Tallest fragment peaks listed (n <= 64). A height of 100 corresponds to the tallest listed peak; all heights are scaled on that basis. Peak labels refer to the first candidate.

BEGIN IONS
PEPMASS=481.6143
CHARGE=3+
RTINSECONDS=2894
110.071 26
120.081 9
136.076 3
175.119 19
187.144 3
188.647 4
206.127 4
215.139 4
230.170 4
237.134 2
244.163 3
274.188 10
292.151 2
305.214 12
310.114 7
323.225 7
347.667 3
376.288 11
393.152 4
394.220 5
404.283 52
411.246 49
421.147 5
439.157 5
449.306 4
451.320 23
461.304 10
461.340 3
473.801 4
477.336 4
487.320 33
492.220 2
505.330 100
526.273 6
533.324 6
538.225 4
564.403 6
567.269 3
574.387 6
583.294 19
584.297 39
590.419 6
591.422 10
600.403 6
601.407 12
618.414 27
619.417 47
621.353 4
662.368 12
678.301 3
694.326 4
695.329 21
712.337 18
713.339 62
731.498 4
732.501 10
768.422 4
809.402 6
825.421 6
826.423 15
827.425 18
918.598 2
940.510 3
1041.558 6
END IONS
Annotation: y1 175.119, y2 274.188, y3 411.246, y3++ 206.127, y4 526.273, y5 583.294, y5++ 292.151, y6 712.337, y7 825.421, b1 404.283, b2 505.330, b3 618.414, b4 731.498, y3-NH3 394.220, y6-H2O 694.326, y6-H2O++ 347.667, b2-H2O 487.320, b3-H2O 600.403, a1 376.288, a2 477.336, a3 590.419, int TL-CO 187.144, int TL 215.139, int HV 237.134, int GDH 310.114, int EGDH 439.157, immonium H 110.071, cleaved tag 305.214
Assignment: [TMTpro]-VTLLEGDHVR (prob. 99%)
Formula: C57[13C]7H108N16[15N]2O19; Calculated monoisotopic mass: 1441.8214 Da; Mass error: -0.2 ppm; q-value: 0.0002; Observed mass: 1441.821 Da; Order not fixed by the main ion series: none

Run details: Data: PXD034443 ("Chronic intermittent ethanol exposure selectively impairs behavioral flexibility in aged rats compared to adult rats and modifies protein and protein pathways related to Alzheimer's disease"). The sample under study is from Rattus norvegicus. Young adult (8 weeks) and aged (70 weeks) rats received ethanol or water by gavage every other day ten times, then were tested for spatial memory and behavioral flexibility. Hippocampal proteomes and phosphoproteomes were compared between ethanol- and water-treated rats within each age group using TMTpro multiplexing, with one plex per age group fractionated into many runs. The peptides result from digestion with trypsin. The instrument used was Q Exactive HF.